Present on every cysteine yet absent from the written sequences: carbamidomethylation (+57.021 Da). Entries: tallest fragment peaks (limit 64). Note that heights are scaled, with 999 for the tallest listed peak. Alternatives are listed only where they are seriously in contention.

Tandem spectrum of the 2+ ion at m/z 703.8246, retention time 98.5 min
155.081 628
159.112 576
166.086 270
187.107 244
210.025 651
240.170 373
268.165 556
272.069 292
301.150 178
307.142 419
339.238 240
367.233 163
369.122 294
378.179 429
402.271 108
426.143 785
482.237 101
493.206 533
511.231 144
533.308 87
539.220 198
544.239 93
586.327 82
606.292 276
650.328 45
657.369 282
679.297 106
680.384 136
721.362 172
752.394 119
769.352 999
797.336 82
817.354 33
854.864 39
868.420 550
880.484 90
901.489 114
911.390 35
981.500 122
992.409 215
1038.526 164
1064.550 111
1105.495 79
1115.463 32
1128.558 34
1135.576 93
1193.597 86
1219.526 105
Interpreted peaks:
m/z 307.142: y2
m/z 378.179: y3
m/z 493.206: y4
m/z 606.292: y5
m/z 769.352: y6
m/z 868.420: y7
m/z 981.500: y8
m/z 1038.526: y9
m/z 1135.576: y10
m/z 272.069: b2
m/z 369.122: b3
m/z 426.143: b4
m/z 155.081: internal PG
m/z 268.165: internal PGL
m/z 367.233: internal PGLV
Match: CQ[-17.0265]PGLVYIDACK, probable
Monoisotopic mass: 1405.6370 Da
Backbone bonds with an ion: 9 of 11
Protein match: chitinase (LOC106565309, A0A1S3LA77)
Neutral mass: 1405.635 Da

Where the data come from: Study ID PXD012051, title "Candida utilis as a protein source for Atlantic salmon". The biological source of the sample is Salmo salar. Sample conditions: material: blood plasma. The enzyme used for digestion was trypsin. Spectra were acquired on Q Exactive.